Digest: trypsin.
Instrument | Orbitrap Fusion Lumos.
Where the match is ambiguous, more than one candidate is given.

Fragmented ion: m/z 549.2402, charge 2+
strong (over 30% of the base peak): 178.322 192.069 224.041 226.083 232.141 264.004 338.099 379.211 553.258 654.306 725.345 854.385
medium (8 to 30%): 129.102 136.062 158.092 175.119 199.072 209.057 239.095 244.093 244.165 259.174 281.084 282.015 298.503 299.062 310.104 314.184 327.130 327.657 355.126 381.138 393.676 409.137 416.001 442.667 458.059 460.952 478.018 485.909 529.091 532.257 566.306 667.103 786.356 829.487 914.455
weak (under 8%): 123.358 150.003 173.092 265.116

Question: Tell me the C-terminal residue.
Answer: The residue is arginine (R).

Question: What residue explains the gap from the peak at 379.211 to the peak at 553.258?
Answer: The gap amounts to 174.047; the matching residue is cysteine (C) with propionamide at residue mass 174.046.

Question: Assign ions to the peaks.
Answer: {"175.119": "y1", "232.141": "y2", "379.211": "y3", "553.258": "y4", "654.306": "y5", "327.657": "y5++", "725.345": "y6", "854.385": "y7", "244.093": "b2", "158.092": "y1-NH3", "226.083": "b2-H2O", "355.126": "b3-H2O", "173.092": "AT internal"}

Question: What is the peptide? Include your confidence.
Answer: ENEATC(+71.04)FGR - confident, 99%

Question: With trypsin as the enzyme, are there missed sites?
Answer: None.

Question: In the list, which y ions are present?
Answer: y1, y2, y3, y4, y5, y6 and y7.